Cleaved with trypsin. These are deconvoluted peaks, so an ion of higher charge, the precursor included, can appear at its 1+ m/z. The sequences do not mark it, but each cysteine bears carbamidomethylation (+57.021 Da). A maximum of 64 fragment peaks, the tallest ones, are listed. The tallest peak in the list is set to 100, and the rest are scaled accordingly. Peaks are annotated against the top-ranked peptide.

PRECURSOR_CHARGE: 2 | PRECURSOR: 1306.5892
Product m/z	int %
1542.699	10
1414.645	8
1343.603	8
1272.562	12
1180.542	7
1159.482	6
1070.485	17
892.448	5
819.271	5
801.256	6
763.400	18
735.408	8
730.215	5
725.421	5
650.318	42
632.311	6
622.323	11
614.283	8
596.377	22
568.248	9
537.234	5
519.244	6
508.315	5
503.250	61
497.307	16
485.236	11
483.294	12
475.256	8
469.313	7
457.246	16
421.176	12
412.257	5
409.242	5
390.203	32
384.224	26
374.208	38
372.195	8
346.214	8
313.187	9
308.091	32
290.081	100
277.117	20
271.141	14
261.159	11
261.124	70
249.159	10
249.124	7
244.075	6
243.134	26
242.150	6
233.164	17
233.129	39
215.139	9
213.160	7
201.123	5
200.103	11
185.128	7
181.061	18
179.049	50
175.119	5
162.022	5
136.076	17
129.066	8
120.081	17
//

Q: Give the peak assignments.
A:
120.081,immonium F
136.076,immonium Y
179.049,y1+
185.128,b2+
271.141,int(AAQ)
290.081,y2-H2O+
308.091,y2+
313.187,int(AQL)
372.195,int(IEF-H2O)
374.208,int(PYI)
384.224,b4+
390.203,int(IEF)
412.257,int(AQLV)
421.176,y3+
469.313,a5+
497.307,b5+
503.250,int(PYIE)
519.244,int(EFIE)
568.248,y4+
596.377,b6+
650.318,int(PYIEF)
725.421,b7+
763.400,int(PYIEFI)
1180.542,y9-H2O+
1272.562,b12+
1343.603,b13+
1414.645,b14+
1542.699,b15+

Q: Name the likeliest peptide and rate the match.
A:
1. LAAQLVEDDDSDAAQPYIEFIEC (confidence 0.99)

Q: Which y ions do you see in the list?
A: y1, y2, y3 and y4.

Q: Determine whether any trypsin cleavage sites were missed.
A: Count: 0.

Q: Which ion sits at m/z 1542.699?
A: The signal at m/z 1542.699 corresponds to b15+, namely the first 15 residues (LAAQLVEDDDSDAAQ), charge 1+.